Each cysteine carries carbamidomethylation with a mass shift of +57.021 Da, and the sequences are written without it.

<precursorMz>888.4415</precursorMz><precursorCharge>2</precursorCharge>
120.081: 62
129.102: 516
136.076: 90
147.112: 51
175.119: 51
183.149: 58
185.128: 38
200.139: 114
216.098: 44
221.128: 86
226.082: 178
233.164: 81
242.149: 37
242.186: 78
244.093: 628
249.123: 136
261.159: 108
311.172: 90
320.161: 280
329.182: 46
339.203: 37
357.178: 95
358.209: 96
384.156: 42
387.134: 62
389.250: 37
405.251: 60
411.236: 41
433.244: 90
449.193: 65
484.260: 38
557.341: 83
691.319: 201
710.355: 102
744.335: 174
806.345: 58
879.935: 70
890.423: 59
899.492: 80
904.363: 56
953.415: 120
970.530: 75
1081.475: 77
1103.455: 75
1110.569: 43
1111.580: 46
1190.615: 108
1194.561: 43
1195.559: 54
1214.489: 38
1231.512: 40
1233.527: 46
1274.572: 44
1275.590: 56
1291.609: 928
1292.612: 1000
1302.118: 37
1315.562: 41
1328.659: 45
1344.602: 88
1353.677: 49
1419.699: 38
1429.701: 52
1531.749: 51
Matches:
#1 ENIKPLQFDLENCR | 99%
PTMs: only the fixed ones
Formula: C76H122N22O25S
Calculated mass: 1774.8672 Da
Cleavages seen: 10 of 13
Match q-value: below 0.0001
Observed mass: 1774.868 Da
Fragment assignments: y1 = 175.119 | y3 = 449.193 | y5 = 691.319 | y6 = 806.345 | y7 = 953.415 | y8 = 1081.475 | y9 = 1194.561 | y10 = 1291.609 | y11 = 1419.699 | y11++ = 710.355 | b2 = 244.093 | b3 = 357.178 | b8 = 970.530 | y10-NH3 = 1274.572 | b2-H2O = 226.082 | a2 = 216.098 | a3 = 329.182 | parent-NH3++ = 879.935 | internal PLQ = 339.203 | Imm-F = 120.081 | y9 iso1 = 1195.559 | y10 iso1 = 1292.612

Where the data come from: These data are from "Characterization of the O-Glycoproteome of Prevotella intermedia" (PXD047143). The material is from Prevotella intermedia ATCC 25611 = DSM 20706. Conditions of this sample: strain: ATCC 25611. enzyme=trypsin. Analysis was carried out on Orbitrap Fusion Lumos.